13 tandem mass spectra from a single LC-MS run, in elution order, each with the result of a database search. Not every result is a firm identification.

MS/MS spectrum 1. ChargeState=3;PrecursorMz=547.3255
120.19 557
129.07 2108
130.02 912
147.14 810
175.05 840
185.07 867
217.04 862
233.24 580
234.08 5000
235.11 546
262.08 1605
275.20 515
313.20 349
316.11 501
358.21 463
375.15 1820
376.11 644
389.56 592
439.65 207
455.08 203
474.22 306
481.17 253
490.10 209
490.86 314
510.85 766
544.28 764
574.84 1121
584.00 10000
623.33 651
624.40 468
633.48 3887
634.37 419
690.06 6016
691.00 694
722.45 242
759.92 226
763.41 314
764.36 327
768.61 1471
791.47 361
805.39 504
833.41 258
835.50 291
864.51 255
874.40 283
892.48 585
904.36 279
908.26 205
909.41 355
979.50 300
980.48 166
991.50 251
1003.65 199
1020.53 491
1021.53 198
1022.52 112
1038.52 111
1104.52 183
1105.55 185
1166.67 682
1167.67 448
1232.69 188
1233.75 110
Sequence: NFLVPQGK[Acetyl]AVPATKK
How sure: fair
Identified fragments: 584.00 y11++, 690.06 y13++, 234.08 a2, 633.48 y12++, 129.07 y1-H2O, 375.15 b3, 262.08 b2, 574.84 y11-H2O++, 147.14 y1, 544.28 y5, 1166.67 y11, 275.20 y2, 1167.67 y11 isotope, 909.41 b8-NH3, 763.41 y14++, 474.22 b4, 979.50 b9-H2O

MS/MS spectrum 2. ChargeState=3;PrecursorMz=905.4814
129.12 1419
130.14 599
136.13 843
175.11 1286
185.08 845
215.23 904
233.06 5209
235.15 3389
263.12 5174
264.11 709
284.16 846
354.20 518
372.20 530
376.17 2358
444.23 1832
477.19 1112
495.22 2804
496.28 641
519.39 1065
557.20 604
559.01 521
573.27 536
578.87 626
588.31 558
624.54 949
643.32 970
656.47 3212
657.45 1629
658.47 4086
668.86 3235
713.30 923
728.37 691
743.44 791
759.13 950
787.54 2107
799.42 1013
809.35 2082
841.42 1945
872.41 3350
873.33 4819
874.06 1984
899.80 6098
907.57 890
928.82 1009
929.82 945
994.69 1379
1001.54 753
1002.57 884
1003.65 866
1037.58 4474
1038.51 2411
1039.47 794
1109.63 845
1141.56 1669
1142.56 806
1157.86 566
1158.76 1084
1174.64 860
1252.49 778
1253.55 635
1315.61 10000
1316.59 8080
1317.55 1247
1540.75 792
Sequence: RNMINVALNN[Deamidated]GTLQHPVKGVHTGSR
How sure: good
Modified residues: deamidation on N10; Share of listed intensity explained: 32%; Bonds covered: 12 of 24; Residues whose order the peaks leave open: R1-N2, M3-V6, L8-N10, T12-Q14, P16-V17, H21-S24
Identified fragments: 899.80 parent-H2O+++, 1037.58 y10, 656.47 y6, 1038.51 y10 isotope, 787.54 y15++, 841.42 y8, 1141.56 b10, 657.45 y6 isotope, 129.12 a1, 175.11 y1, 519.39 y10++ or y15-H2O+++, 799.42 b7, 643.32 y12-NH3++ or y12-H2O++, 759.13 y14++, 713.30 y7, 1174.64 y11, 136.13 b2++, 1142.56 b10 isotope, 1540.75 b14, 1001.54 b18++, 728.37 b6, 557.20 y5, 588.31 y11++

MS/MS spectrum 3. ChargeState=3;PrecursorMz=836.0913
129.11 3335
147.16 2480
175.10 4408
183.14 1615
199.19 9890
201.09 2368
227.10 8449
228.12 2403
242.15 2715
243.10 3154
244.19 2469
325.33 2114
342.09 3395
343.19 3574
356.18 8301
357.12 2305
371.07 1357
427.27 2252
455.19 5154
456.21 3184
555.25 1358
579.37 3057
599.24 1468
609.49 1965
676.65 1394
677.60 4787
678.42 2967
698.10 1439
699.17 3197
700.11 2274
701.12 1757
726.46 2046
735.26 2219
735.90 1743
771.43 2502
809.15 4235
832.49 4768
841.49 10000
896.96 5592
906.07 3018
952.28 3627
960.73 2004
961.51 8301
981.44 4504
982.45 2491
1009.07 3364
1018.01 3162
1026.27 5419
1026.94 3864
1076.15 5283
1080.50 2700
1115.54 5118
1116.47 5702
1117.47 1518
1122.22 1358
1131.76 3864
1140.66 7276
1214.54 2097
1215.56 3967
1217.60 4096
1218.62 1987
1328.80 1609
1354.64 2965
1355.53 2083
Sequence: ILEVLQEPDN[Deamidated]HHVSAEDLYKR
How sure: tentative
Identified fragments: 841.49 y14++, 199.19 a2, 227.10 b2, 356.18 b3, 1140.66 y19++, 1026.27 y17++, 1076.15 y18++, 455.19 b4, 677.60 y11++, 981.44 y8, 175.10 y1, 1217.60 y10, 579.37 y4, 906.07 y15++, 1354.64 y11, 1080.50 y9, 982.45 y8 isotope, 357.12 b3 isotope, 427.27 a4, 735.26 y12++ or b19+++, 1355.53 y11 isotope, 726.46 y12-H2O++, 1218.62 y10 isotope, 609.49 y10++

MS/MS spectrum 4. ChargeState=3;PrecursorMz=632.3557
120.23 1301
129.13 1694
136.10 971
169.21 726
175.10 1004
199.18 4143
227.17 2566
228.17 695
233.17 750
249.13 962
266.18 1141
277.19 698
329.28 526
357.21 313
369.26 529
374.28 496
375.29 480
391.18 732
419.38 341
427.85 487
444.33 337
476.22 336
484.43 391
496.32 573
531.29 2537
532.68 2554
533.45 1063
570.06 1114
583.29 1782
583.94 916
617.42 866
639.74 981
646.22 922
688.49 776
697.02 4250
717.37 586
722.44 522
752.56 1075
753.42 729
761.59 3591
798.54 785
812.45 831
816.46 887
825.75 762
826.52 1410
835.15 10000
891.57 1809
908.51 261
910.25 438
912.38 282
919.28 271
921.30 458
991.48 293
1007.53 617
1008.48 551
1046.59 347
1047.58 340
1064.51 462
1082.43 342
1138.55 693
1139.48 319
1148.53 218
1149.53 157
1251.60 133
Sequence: ILFENLTPLHAN[Deamidated]SRLR
How sure: firm
Modified residues: deamidation on N12; Share of listed intensity explained: 63%; Bonds covered: 14 of 15; Residues whose order the peaks leave open: R14-L15
Identified fragments: 835.15 y14++, 697.02 y12++, 199.18 a2, 761.59 y13++, 227.17 b2, 532.68 y9++, 531.29 y4, 891.57 y15++, 583.29 y10++, 120.23 imm. F, 266.18 y4++, 752.56 y13-H2O++, 175.10 y1, 639.74 y11++, 646.22 y5, 617.42 b5, 717.37 y6, 374.28 b3, 427.85 y7++, 1064.51 y9, 484.43 y8++, 1046.59 y9-H2O, 444.33 y3

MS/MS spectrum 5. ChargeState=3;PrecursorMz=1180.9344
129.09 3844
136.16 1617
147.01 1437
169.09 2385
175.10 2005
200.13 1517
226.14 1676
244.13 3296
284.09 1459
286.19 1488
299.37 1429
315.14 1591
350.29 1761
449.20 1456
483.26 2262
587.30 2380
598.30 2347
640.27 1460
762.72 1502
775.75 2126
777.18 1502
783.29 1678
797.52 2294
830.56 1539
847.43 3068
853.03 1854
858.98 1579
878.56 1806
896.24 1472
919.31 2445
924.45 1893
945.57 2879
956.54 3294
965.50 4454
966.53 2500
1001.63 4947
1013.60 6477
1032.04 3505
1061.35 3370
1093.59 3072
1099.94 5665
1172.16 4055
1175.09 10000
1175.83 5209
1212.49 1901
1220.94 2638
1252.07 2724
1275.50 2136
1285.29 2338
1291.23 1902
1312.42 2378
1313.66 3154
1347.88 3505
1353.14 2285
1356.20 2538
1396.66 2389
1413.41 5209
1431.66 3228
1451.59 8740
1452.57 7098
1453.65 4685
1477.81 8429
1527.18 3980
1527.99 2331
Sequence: LMDKVENGNIILHTN[Deamidated]RTLEEVTGDQMGVTGVR
How sure: tentative
Next best: LMDKVEN[Deamidated]GNIILHTNRTLEEVTGDQMGVTGVR (speculative); LMDKVENGN[Deamidated]IILHTNRTLEEVTGDQMGVTGVR (speculative)
Identified fragments, taking the likeliest candidate: 1175.09 parent-H2O+++, 1099.94 y30+++, 1413.41 y26++, 1001.63 b9, 1527.18 y28++, 1347.88 b24++, 1061.35 y29+++, 847.43 y8, 945.57 y9-NH3, 1356.20 y25++, 587.30 b5, 175.10 y1, 924.45 y17++, 830.56 b7

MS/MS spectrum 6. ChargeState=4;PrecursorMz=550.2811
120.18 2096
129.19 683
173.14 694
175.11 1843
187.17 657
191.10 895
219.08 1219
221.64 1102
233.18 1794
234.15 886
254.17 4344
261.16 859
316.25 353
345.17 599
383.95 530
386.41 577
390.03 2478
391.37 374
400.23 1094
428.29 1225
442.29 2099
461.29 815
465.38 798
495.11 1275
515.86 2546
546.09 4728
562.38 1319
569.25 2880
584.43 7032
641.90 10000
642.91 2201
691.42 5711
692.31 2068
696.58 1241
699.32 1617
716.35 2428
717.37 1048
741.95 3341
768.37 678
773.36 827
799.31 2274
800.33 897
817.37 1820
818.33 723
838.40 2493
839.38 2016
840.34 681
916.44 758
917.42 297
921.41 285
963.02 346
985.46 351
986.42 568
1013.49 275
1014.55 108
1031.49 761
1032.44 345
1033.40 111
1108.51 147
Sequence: [Carbamyl]-PLLDSFTVDHTRMEAPAVR
How sure: good
Modified residues: carbamylation on the N-terminus; Share of listed intensity explained: 71%; Bonds covered: 13 of 18; Residues whose order the peaks leave open: P1-L2, L3-S5, M13-A15
Identified fragments: 641.90 y11++, 584.43 y10++, 691.42 y12++, 546.09 parent-H2O++++, 254.17 b2, 741.95 y13++, 569.25 b5, 515.86 y9++, 390.03 y10+++, 716.35 b6, 799.31 b7-H2O, 442.29 y4, 120.18 imm. F, 175.11 y1, 817.37 b7, 495.11 y13+++, 428.29 y11+++, 221.64 y4++, 717.37 b6 isotope, 800.33 b7-H2O isotope, 773.36 y7, 461.29 y12+++, 465.38 y8++, 1031.49 b9, 818.33 b7 isotope, 173.14 y3++, 345.17 y3, 963.02 b17++, 1032.44 b9 isotope

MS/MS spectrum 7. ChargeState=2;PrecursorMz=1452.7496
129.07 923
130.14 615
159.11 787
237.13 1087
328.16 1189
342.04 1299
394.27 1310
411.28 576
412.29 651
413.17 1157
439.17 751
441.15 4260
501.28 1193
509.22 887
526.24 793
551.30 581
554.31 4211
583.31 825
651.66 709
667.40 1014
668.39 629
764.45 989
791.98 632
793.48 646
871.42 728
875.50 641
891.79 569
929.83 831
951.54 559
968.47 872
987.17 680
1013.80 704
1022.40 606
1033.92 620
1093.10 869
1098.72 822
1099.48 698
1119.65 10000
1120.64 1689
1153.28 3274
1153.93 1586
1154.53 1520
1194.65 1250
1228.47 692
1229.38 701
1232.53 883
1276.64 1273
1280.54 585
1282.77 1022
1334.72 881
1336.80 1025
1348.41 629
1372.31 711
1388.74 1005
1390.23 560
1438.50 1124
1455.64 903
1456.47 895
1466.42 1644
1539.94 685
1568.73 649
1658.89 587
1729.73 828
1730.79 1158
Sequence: ILDVLIPPAKN[Deamidated]NWGQTEQQQEPSAAR
How sure: speculative
Next best: ILDVLIPPAKNNWGQTEQQQ[Deamidated]EPSAAR (speculative); ILDVLIPPAKNNWGQTEQ[Deamidated]QQEPSAAR (speculative); ILDVLIPPAKNNWGQTEQQ[Deamidated]QEPSAAR (speculative)
Identified fragments, taking the likeliest candidate: 1119.65 y20++, 441.15 b4, 554.31 b5, 342.04 b3, 501.28 y5, 413.17 a4, 667.40 b6, 764.45 b7, 1232.53 y22++, 1729.73 y15, 526.24 a5, 159.11 imm. W, 987.17 y17++, 1022.40 y18++

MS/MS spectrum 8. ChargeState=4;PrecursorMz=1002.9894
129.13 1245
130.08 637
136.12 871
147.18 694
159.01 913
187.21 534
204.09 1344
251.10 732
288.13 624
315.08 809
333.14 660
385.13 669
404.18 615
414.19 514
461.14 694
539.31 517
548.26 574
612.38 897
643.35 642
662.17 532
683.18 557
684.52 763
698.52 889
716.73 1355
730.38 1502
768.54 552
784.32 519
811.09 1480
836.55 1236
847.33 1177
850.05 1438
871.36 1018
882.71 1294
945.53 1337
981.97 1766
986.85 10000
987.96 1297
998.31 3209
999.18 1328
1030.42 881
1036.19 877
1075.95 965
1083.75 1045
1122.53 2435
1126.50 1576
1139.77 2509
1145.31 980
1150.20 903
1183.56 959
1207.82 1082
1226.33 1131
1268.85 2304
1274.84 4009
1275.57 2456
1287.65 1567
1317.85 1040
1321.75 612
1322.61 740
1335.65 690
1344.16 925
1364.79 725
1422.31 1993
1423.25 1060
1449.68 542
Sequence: MRHYEIVFM[Oxidation]VHPDQSEQVPGMIERYTAAITGAEGK picked at isotope +2
How sure: tentative
Next best: M[Oxidation]RHYEIVFMVHPDQSEQVPGMIERYTAAITGAEGK picked at isotope +2 (speculative); MRH[Oxidation]YEIVFMVHPDQSEQVPGMIERYTAAITGAEGK picked at isotope +2 (speculative)
Identified fragments, taking the likeliest candidate: 1274.84 y24++, 998.31 parent-H2O++++, 1268.85 b33+++, 730.38 b11++, 204.09 y2, 129.13 y1-H2O, 836.55 b13++, 1226.33 y23++, 612.38 b9++, 136.12 imm. Y, 315.08 y3-H2O, 1322.61 b10, 147.18 y1, 461.14 y5, 333.14 y3, 288.13 b2, 404.18 y4, 187.21 y2-NH3, 662.17 b10++

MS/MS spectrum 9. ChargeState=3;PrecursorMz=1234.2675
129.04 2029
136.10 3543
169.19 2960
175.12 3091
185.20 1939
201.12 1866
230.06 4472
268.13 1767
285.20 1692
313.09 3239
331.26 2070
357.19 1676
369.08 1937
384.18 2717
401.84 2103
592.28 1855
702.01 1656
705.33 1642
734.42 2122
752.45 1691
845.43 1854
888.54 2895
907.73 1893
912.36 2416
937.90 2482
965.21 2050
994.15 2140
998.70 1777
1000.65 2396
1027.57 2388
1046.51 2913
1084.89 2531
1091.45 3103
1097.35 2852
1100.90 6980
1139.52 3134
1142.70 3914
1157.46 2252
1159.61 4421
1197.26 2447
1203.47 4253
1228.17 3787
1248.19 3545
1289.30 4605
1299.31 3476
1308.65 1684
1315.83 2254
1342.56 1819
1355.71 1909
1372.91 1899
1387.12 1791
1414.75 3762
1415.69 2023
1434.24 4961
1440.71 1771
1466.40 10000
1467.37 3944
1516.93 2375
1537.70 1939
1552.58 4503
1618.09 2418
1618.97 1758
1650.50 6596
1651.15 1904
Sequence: TQTAPVATPQELAN[Deamidated]YDAIIFGTPTRFGNM[Oxidation]SGQMR
How sure: tentative
Next best: TQTAPVATPQELAN[Deamidated]YDAIIFGTPTRFGNMSGQM[Oxidation]R (speculative); TQTAPVATPQELANYDAIIFGTPTRFGN[Deamidated]M[Oxidation]SGQMR (speculative)
Identified fragments, taking the likeliest candidate: 1466.40 y26++, 1100.90 y30+++, 1650.50 y30++, 1289.30 y23++, 1552.58 y28++, 230.06 b2, 1228.17 parent-H2O+++, 136.10 imm. Y, 313.09 b3-H2O, 1139.52 y20++, 175.12 y1, 384.18 b4-H2O, 1197.26 y21++, 1000.65 y18++, 1516.93 y27++, 331.26 b3, 965.21 y17++, 1537.70 y14-H2O, 752.45 b8-H2O, 1308.65 b13

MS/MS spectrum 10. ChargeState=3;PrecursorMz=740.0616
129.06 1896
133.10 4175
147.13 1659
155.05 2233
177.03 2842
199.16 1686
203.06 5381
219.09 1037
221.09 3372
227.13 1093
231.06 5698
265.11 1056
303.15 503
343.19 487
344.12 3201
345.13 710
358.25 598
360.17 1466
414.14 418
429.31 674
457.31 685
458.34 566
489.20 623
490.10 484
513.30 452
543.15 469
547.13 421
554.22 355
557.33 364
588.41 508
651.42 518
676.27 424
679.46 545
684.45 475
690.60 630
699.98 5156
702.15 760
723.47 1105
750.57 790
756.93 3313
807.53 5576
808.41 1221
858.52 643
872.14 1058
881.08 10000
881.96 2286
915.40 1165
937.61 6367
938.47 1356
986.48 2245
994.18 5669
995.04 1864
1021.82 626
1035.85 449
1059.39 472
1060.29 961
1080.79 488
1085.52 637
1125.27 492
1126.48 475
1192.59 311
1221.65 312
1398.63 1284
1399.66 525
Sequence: VMLLFTNPTDVERLVEGGVK picked at isotope +1
How sure: fair
Next best: VMLLFTN[Deamidated]PTDVERLVEGGVK (speculative); VMLLFTN[Deamidated]PTDVERIVEGGVK (speculative)
Identified fragments, taking the likeliest candidate: 881.08 y16++, 937.61 y17++, 231.06 b2, 994.18 y18++, 807.53 y15++, 203.06 a2, 699.98 y13++, 756.93 y14++, 344.12 b3, 986.48 y9, 129.06 y1-H2O, 147.13 y1, 360.17 y4, 1398.63 y13, 872.14 y16-H2O++, 457.31 b4, 1085.52 y10, 489.20 y5, 1399.66 y13 isotope, 651.42 y12++, 588.41 y6, 303.15 y3, 343.19 y4-NH3, 1059.39 y19++, 543.15 y10++

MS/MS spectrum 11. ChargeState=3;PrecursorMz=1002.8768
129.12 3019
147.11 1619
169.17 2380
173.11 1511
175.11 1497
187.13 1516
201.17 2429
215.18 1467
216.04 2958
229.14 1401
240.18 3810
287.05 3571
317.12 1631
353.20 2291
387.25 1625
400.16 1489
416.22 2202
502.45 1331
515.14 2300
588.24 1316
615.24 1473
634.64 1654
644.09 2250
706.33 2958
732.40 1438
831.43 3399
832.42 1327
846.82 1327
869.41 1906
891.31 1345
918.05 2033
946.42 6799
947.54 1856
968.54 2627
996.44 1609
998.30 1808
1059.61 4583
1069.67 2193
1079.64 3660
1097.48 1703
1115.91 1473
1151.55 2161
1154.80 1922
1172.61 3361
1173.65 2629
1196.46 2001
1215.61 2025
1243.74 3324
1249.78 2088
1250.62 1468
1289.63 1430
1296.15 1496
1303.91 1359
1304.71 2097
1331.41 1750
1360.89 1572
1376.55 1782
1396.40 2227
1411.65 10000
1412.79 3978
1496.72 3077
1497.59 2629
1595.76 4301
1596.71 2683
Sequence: SQAIEGLVK[Acetyl]ANDIDVPAALIDSEIDVLR
How sure: tentative
Identified fragments: 1411.65 y13, 946.42 y8, 1059.61 y9, 1595.76 b15, 1412.79 y13 isotope, 1079.64 b21-H2O++, 287.05 b3, 831.43 y7, 1172.61 y10, 1243.74 y11, 1496.72 b14, 216.04 b2, 706.33 y13++, 1596.71 b15 isotope, 1173.65 y10 isotope, 1497.59 b14 isotope, 968.54 b9, 1396.40 y26++, 416.22 y7++, 918.05 b18++, 1196.46 b23++, 1154.80 y21++, 947.54 y8 isotope, 387.25 y3, 1360.89 y25++, 175.11 y1, 400.16 b4, 615.24 y5, 832.42 y7 isotope, 846.82 b16++

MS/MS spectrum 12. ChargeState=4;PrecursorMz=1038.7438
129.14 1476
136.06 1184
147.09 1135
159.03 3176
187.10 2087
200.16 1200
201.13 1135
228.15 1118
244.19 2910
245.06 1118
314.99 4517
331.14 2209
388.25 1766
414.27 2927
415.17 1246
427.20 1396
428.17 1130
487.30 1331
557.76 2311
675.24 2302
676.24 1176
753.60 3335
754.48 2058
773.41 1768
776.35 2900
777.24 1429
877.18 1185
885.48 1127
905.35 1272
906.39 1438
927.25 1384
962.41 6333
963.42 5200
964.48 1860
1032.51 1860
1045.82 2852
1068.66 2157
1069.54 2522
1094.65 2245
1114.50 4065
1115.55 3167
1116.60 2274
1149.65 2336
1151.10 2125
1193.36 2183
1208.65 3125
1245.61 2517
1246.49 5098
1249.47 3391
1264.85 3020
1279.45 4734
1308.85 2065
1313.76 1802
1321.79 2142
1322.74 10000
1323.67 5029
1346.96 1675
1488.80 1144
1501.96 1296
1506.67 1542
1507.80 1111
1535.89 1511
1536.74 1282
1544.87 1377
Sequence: DAQVLDELM[Oxidation]GERTDSFLFHYNFPPYSVGETGMVGSPK picked at isotope +2
How sure: fair
Next best: DAQVLDELMGERTDSFLFH[Oxidation]YNFPPYSVGETGMVGSPK picked at isotope +2 (speculative)
Identified fragments, taking the likeliest candidate: 1322.74 b22++, 962.41 y10, 1246.49 y33+++, 1279.45 y34+++, 314.99 b3, 1249.47 b21++, 753.60 y15++, 159.03 a2, 1208.65 y32+++, 414.27 b4, 244.19 y2, 776.35 y8, 675.24 y7, 331.14 y3, 187.10 b2, 388.25 y4, 129.14 y1-H2O, 777.24 y8 isotope, 487.30 y5, 1501.96 b25++, 905.35 y9, 136.06 imm. Y, 676.24 y7 isotope, 147.09 y1

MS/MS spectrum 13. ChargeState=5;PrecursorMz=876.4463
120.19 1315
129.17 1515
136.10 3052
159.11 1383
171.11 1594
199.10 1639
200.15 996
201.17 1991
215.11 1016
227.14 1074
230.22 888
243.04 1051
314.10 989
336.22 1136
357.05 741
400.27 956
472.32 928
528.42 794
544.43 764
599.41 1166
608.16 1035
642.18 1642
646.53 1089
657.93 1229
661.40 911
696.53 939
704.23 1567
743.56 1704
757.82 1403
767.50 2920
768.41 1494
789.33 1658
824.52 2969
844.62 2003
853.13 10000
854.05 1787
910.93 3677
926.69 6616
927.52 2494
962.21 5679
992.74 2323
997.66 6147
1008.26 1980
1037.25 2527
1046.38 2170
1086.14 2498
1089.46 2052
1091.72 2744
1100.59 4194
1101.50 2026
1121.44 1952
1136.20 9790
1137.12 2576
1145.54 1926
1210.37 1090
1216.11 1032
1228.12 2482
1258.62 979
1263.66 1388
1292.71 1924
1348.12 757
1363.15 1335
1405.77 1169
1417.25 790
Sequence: VVHSYEELEENYTRAYSEALAAFGNGALFVEKFIEKPR picked at isotope +1
How sure: firm
Modified residues: none; Share of listed intensity explained: 55%; Bonds covered: 17 of 37; Residues whose order the peaks leave open: S4-E10, N11-E18, F23-G24, G26-A27, E31-K32, I34-E35, K36-R38
Identified fragments: 853.13 y23+++ or y15++, 1136.20 b19++, 926.69 y16++, 997.66 y18++, 1100.59 b18++, 910.93 b15++ or b24+++, 136.10 imm. Y, 824.52 y14++, 767.50 y13++, 1228.12 b21++, 1046.38 y8, 1089.46 y20++, 1145.54 y9, 1292.71 y10, 789.33 y6, 642.18 y5, 199.10 b2, 171.11 a2, 757.82 b19+++, 1263.66 b22++, 1405.77 y11, 336.22 b3, 608.16 b10++, 400.27 y3, 1348.12 y35+++

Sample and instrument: The proteins were cleaved with trypsin. The fragmentation method was HCD, and the measurements were made on Orbitrap Fusion. Fragments were measured at unit resolution, so match them within 0.5 m/z.